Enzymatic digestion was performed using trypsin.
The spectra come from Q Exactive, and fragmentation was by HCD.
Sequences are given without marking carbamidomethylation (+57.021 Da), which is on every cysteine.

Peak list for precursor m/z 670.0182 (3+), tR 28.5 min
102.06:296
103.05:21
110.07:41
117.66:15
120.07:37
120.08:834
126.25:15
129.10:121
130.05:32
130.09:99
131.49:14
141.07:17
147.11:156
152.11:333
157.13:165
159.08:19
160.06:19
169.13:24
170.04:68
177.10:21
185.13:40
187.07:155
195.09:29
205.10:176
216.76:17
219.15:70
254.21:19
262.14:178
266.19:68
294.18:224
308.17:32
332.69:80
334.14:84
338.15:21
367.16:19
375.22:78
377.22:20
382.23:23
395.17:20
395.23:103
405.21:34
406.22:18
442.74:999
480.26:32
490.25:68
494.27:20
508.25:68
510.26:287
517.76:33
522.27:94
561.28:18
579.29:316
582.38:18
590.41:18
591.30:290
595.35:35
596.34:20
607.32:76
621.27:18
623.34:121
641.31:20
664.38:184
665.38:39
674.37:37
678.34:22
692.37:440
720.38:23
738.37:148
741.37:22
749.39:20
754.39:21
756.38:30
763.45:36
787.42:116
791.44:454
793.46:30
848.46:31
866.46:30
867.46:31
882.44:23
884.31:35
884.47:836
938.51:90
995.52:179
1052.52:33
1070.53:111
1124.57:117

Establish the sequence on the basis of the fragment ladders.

The precursor has m/z 670.0182 and charge 3+, which gives a neutral mass of 2007.033 Da.

For the y series, read from the C-terminus and start from water plus a proton (19.018):
y1 147.11: +128.09 = K
y2 262.14: +115.03 = D
y3 375.22: +113.08 = L/I
y4 490.25: +115.03 = D
y5 591.30: +101.05 = T
y ion 787.42: +196.12 = perhaps P + V (order unknown)
y ion 884.47: +97.05 = P
y ion 1070.53: +186.06 = perhaps W, or A + D, or E + G (order unknown)
From the final y ion to the whole peptide (MH+): 937.51 = an open gap

b ladder, starting at 1.007 for a proton, read from the N-terminus:
b2 185.13: +184.12 = perhaps A + L/I (order unknown)
b ion 522.27: +337.14 = an open gap
b ion 579.29: +57.02 = G
b ion 692.37: +113.08 = L/I
b ion 791.44: +99.07 = V
b ion 938.51: +147.07 = F
b ion 995.52: +57.01 = G
b ion 1124.57: +129.05 = E

From these steps alone: {184.12}{337.14}GLVFGEP{196.12}TDLDK. Any L could be I.

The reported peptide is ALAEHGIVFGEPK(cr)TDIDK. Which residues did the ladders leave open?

Gap 184.12 -> AL (184.121)
Gap 337.14 -> AEH (337.139)
Gap 196.12 -> K(cr) (196.121)
Peptide mass: 2007.031 Da (calculated).

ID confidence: confident, 99%
Peak labels: {"102.06": "Imm-E", "110.07": "Imm-H", "120.08": "Imm-F", "129.10": "y1-H2O", "130.09": "y1-NH3", "147.11": "y1", "157.13": "a2", "159.08": "int GE-CO", "177.10": "int FG-CO", "185.13": "b2", "187.07": "int GE", "195.09": "int HG", "205.10": "int FG", "262.14": "y2", "266.19": "int PK(cr)-CO", "294.18": "int PK(cr)", "308.17": "int HGI", "334.14": "int FGE", "338.15": "int AEH", "375.22": "y3", "377.22": "int PK(cr)T-H2O", "395.17": "int AEHG", "395.23": "int PK(cr)T", "442.74": "y7^2+", "490.25": "y4", "494.27": "a5", "510.26": "int PK(cr)TD", "522.27": "b5", "561.28": "b6-H2O", "579.29": "b6", "591.30": "y5", "623.34": "int PK(cr)TDI", "664.38": "a7", "674.37": "b7-H2O", "692.37": "b7", "738.37": "int PK(cr)TDID", "763.45": "a8", "787.42": "y6", "791.44": "b8", "866.46": "y7-H2O", "867.46": "y7-H2O isotope", "884.47": "y7", "938.51": "b9", "995.52": "b10", "1052.52": "y9-H2O", "1070.53": "y9", "1124.57": "b11"}